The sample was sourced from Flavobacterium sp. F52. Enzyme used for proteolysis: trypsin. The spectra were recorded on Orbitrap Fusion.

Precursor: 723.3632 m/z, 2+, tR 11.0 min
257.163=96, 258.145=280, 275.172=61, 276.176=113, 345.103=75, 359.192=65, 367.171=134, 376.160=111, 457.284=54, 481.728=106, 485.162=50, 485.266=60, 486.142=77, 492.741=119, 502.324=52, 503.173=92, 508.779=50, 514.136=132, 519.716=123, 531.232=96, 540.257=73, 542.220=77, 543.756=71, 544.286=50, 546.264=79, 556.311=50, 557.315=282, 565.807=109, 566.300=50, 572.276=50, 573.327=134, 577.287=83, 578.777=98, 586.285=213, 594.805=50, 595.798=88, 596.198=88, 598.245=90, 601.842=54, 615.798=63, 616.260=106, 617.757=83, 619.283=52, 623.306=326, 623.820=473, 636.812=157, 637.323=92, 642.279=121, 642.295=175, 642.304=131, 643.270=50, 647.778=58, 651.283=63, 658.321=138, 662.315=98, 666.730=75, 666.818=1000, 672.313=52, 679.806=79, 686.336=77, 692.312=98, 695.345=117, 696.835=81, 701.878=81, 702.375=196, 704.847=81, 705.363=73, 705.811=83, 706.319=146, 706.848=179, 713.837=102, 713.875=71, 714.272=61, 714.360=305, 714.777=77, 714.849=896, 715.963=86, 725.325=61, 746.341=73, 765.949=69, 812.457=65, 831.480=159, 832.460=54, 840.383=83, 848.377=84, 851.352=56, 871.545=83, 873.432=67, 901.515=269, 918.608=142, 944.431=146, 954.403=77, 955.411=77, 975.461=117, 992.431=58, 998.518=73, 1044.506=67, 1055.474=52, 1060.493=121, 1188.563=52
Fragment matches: [(258.145, "y2-NH3"), (275.172, "y2"), (345.103, "internal-DDN"), (485.266, "y4-NH3"), (556.311, "y5-NH3"), (573.327, "y5"), (577.287, "b11-H2O(2+)"), (586.285, "b11(2+)"), (598.245, "b6-H2O"), (616.260, "b6"), (623.306, "y11(2+)"), (658.321, "y12-NH3(2+)"), (666.818, "y12(2+)"), (702.375, "y6"), (714.360, "parent-H2O(2+)"), (714.849, "parent-NH3(2+)"), (812.457, "y7-H2O"), (901.515, "y8"), (944.431, "b9"), (998.518, "y9-NH3"), (1055.474, "b10-NH3")]
Peptide call: ISDDNAKEAQVQK
P(correct): 0.99
Formula: C59H100N18O24
Matched intensity: 38%
Bond coverage: 8 of 12
Precursor neutral mass: 1444.712 Da
Order not fixed by the main ion series: D3-N5, Q10-V11, Q12-K13